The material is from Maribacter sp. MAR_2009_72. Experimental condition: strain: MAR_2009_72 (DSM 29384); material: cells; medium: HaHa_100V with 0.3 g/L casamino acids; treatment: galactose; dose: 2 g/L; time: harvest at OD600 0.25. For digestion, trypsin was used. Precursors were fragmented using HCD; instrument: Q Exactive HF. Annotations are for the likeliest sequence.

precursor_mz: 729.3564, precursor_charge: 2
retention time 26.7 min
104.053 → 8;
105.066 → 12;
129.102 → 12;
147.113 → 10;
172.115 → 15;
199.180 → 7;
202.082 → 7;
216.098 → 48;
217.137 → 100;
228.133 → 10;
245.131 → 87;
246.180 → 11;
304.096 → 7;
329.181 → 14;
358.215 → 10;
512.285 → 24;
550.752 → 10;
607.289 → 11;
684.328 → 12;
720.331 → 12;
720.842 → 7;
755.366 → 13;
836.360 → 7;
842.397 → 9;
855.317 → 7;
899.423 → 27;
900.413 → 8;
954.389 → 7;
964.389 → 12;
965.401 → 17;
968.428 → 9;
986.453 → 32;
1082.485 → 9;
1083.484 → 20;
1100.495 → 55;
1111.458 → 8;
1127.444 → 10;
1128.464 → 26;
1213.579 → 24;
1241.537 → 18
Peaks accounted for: 147.113 -> y1; 246.180 -> y2; 512.285 -> y4; 684.328 -> y6; 755.366 -> y7; 842.397 -> y8; 899.423 -> y9; 986.453 -> y10; 1100.495 -> y11; 550.752 -> y11++; 1213.579 -> y12; 607.289 -> y12++; 245.131 -> b2; 358.215 -> b3; 1083.484 -> b11; 129.102 -> y1-H2O; 1082.485 -> y11-H2O; 217.137 -> a2; 720.842 -> p-NH3++; 202.082 -> int. NS; 216.098 -> int. GSA; 228.133 -> int. IN; 104.053 -> Imm-M
Shortlist:
- MLINSGSAGDHEVK (prob. 99%)
PTMs: none
Molecular formula: C60H100N18O22S
Calculated monoisotopic mass: 1456.6980 Da
Mass error: +0.2 ppm
Intensity explained: 74%
Backbone bonds with an ion: 11 of 13
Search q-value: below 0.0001
Observed mass: 1456.698 Da
Residues the ladder does not order: M1-L2, G9-D10